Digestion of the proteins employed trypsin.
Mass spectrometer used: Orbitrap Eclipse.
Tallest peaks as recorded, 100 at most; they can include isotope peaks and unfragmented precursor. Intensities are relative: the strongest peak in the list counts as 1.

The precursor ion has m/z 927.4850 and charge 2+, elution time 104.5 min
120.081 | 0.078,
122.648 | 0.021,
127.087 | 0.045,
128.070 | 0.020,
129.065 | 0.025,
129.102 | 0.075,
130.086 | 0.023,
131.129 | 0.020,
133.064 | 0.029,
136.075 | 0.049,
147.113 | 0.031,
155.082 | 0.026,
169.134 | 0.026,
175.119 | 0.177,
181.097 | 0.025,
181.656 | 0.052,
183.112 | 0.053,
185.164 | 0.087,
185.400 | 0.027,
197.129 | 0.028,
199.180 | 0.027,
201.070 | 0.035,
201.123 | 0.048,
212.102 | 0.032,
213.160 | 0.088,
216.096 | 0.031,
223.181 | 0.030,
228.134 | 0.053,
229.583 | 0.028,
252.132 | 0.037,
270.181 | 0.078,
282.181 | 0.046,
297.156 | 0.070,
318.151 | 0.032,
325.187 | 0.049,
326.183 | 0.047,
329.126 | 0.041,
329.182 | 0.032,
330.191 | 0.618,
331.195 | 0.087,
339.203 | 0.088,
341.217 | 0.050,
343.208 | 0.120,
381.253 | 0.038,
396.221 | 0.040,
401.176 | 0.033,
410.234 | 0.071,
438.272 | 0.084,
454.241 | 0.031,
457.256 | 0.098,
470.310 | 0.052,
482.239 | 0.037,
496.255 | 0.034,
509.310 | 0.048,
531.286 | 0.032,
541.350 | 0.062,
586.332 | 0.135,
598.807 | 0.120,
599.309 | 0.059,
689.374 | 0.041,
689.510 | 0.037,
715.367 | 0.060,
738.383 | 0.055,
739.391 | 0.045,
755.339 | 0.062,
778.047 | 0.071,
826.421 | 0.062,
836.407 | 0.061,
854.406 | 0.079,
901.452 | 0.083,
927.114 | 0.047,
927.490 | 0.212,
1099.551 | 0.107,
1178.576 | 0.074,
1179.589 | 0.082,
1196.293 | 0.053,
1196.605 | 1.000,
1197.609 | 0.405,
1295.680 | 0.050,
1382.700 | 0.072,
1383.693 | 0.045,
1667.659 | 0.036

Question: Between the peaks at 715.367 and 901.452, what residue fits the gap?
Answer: Observed difference: 186.085. Matching residue: tryptophan (W). Residue mass: 186.079.

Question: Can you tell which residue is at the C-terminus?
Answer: R = arginine.

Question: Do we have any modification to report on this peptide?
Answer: Nope.

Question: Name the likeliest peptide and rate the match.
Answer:
* LVGAMSVPPTWEGSVPAR (very strong, 99%)

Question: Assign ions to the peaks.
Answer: int GA = 129.065; int VP-CO = 169.134; y1 = 175.119; a2 = 185.164; int VP = 197.129; b2 = 213.160; int VGA = 228.134; b3 = 270.181; y3-NH3 = 326.183; b4 = 341.217; y3 = 343.208; b5-H2O = 454.241; int PPTW = 482.239; y6 = 586.332; y11++ = 598.807; y11++ isotope = 599.309; y7 = 715.367; y8 = 901.452; y10 = 1099.551; y11-NH3 = 1179.589; y11 = 1196.605; y11 isotope = 1197.609; y12 = 1295.680; y13 = 1382.700; y13 isotope = 1383.693